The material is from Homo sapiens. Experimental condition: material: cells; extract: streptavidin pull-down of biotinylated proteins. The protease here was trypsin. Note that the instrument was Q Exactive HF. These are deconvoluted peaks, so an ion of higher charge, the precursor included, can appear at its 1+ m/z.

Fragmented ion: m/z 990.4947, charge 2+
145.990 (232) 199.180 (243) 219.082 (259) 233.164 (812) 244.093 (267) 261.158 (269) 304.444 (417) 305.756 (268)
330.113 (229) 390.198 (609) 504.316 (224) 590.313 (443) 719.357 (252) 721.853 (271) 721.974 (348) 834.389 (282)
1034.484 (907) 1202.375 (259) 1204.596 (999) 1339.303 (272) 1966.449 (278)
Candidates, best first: {"LFEDGTLGISLDETVNEK": "90%"}
Intensity explained: 59%; Cleavages seen: 7 of 17; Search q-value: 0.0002; Protein: Glycine dehydrogenase (decarboxylating), mitochondrial (GLDC, P23378); Protein positions: 462-479; Species: Homo sapiens; Precursor neutral mass: 1978.975 Da; Stretches of unproven order: L1-F2, D4-L7, G8-I9, S10-L11, T14-K18
Fragment matches:
1204.596  y11
1034.484  y9
233.164  a2
390.198  b3
590.313  y5
834.389  y7
261.158  b2
244.093  NE internal
719.357  y6